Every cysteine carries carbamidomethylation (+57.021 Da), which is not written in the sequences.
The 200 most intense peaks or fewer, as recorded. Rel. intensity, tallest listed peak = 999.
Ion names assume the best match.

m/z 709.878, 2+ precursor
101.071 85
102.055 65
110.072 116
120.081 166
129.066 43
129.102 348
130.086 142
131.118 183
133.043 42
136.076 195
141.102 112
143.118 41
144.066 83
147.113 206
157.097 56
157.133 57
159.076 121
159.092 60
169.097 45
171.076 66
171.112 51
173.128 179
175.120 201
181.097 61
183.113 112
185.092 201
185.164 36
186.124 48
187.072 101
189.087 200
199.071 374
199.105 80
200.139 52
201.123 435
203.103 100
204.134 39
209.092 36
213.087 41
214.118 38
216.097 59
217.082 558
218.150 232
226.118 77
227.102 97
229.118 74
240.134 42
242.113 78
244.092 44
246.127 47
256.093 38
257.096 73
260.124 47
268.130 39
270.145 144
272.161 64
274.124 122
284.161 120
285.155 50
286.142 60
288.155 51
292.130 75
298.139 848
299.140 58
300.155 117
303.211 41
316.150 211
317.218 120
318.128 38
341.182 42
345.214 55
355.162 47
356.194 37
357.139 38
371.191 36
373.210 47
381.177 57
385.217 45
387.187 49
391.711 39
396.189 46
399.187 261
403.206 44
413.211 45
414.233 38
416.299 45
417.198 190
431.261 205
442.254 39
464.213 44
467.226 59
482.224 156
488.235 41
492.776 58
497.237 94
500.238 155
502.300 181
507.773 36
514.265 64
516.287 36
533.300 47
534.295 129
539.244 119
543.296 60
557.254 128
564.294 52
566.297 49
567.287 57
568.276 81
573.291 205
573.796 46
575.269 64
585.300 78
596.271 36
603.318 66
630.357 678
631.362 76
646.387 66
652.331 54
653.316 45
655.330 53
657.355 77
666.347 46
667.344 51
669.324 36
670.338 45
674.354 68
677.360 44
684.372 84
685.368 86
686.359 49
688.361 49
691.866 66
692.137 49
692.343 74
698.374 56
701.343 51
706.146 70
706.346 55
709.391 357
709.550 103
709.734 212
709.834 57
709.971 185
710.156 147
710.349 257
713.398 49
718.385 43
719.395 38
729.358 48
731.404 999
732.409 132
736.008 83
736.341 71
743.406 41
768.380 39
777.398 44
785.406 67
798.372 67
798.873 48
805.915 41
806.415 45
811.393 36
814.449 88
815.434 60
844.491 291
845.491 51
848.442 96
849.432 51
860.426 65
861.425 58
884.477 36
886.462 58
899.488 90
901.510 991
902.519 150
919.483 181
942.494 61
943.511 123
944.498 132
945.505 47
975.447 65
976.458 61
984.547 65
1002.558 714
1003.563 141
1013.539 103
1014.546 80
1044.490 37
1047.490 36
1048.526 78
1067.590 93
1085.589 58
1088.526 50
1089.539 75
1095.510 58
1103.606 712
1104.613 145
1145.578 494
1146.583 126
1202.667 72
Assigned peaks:
  101.071 internal GA-CO
  129.066 internal GA
  129.102 y1-H2O
  130.086 y1-NH3
  143.118 internal GL-CO
  147.113 y1
  159.076 internal TG
  171.112 internal GL
  185.092 internal TT-H2O
  186.124 internal NV-CO
  189.087 a2
  199.071 b2-H2O
  200.139 y2-H2O
  201.123 y2-NH3
  203.103 internal TT
  214.118 internal NV
  217.082 b2
  218.150 y2
  242.113 internal TTG-H2O
  260.124 internal TTG
  272.161 internal TGL
  285.155 internal ANV
  288.155 a3
  298.139 b3-H2O
  299.140 b3-H2O isotope
  316.150 b3
  317.218 y3
  356.194 internal AANV
  373.210 internal TTGL
  399.187 b4-H2O
  414.233 y4-NH3
  417.198 b4
  431.261 y4
  442.254 y10-H2O 2+
  492.776 y11-H2O 2+
  500.238 b5-H2O
  502.300 y5
  543.296 y12-H2O 2+
  557.254 b6-H2O
  575.269 b6
  630.357 y7
  631.362 y7 isotope
  670.338 b7-H2O
  713.398 y8-H2O
  731.404 y8
  732.409 y8 isotope
  844.491 y9
  845.491 y9 isotope
  884.477 y10-NH3
  901.510 y10
  902.519 y10 isotope
  984.547 y11-H2O
  1002.558 y11
  1003.563 y11 isotope
  1085.589 y12-H2O
  1103.606 y12
  1104.613 y12 isotope
  1202.667 y13
Candidate peptides:
1. DTVTTGLTGAANVAK	99%
Modified residues: none
Theoretical neutral mass: 1417.7413 Da
Backbone bonds with an ion: 12 of 14
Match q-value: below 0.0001
Species: Mus musculus
Neutral mass: 1417.741 Da
Stretches of unproven order: D1-T2, G9-A10

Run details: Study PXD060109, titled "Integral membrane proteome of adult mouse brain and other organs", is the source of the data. organism=Mus musculus. Sample conditions: genotype: wild type; material: bladder; extract: integral membrane fraction (carbonate-extracted); time: adult. Protein cleavage by trypsin.